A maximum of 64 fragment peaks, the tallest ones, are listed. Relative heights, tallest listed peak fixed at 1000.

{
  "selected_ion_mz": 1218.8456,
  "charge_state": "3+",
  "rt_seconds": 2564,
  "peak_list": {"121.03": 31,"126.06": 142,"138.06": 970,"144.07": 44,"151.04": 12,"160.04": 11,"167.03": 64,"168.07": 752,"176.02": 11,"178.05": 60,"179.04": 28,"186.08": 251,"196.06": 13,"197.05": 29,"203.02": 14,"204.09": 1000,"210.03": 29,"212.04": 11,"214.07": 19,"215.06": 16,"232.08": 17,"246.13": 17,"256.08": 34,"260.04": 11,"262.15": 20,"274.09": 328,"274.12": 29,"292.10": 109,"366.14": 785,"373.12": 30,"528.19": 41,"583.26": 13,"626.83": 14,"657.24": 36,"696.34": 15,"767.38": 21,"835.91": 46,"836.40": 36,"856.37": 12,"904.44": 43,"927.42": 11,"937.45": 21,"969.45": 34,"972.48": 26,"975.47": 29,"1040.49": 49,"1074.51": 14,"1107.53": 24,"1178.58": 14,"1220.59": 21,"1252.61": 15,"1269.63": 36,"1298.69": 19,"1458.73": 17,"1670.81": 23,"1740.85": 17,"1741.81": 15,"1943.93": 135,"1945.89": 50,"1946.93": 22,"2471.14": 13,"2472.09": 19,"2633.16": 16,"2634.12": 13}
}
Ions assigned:
  138.06 ox HexNAc fragment
  144.07 ox HexNAc fragment
  168.07 ox HexNAc-2H2O
  186.08 ox HexNAc-H2O
  204.09 ox HexNAc
  246.13 a2
  262.15 y2
  274.09 ox NeuAc-H2O
  274.12 b2
  292.10 ox NeuAc
  366.14 ox HexHexNAc
  373.12 internal C[Carbamidomethyl]PD
  528.19 ox Hex2HexNAc
  657.24 ox HexHexNAcNeuAc
  696.34 internal PDC[Carbamidomethyl]PLL
  856.37 b7
  969.45 b8
  1040.49 b9
  1740.85 Y0
  1943.93 Y1
  2633.16 Y5
Peptide call: LC[Carbamidomethyl]PDC[Carbamidomethyl]PLLAPLN[Glycan:HexNAc4Hex5NeuAc1]DSR [0.90]
Mods: carbamidomethylation on C2, carbamidomethylation on C5 and an N-glycan of composition HexNAc4Hex5NeuAc1 on N12
Formula: C146H240N26O77S2
Monoisotopic mass: 3653.5105 Da
Precursor mass error: +1.2 ppm
Neutral mass: 3653.515 Da

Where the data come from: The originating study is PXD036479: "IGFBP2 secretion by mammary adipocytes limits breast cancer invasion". The sample material stems from Homo sapiens. Conditions of this sample: material: conditioned medium; extract: GFP-trap immunoprecipitation after DTBP cross-linking. Digestion protease: trypsin. Fragmentation: HCD; instrument: Q Exactive HF.